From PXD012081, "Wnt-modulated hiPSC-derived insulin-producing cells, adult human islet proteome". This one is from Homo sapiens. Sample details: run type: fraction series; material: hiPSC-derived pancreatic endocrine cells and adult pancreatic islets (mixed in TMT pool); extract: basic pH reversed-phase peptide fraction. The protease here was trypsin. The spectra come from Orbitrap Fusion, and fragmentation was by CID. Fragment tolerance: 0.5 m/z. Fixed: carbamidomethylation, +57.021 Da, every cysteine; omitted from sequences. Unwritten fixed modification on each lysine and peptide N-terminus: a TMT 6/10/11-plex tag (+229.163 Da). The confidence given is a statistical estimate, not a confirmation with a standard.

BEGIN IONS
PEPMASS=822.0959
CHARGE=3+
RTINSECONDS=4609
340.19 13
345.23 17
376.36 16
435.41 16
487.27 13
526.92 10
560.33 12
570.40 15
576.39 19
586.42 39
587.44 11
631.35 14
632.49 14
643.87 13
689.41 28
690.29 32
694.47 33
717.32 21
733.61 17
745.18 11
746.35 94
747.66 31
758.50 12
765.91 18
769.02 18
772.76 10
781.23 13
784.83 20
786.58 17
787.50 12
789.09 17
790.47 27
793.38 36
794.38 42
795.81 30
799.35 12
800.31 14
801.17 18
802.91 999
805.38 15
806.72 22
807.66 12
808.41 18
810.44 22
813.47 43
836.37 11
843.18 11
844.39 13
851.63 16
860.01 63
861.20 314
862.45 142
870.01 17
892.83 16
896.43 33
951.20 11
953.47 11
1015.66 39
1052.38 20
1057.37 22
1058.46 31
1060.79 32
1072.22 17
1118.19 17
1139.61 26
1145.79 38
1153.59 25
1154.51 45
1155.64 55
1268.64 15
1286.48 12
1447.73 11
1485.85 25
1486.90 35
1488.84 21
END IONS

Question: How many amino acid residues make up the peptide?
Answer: It contains 17 residues.

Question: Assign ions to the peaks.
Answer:
  802.91 y11^2
  861.20 b6
  746.35 b5
  860.01 y12^2
  1015.66 b14^2
  1145.79 b16^2
  793.38 y6
  1060.79 y16^2
  689.41 y9^2
  1488.84 y10-H2O

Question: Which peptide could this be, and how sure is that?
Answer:
1. DSQADDPENIKTQELFR, probability 99%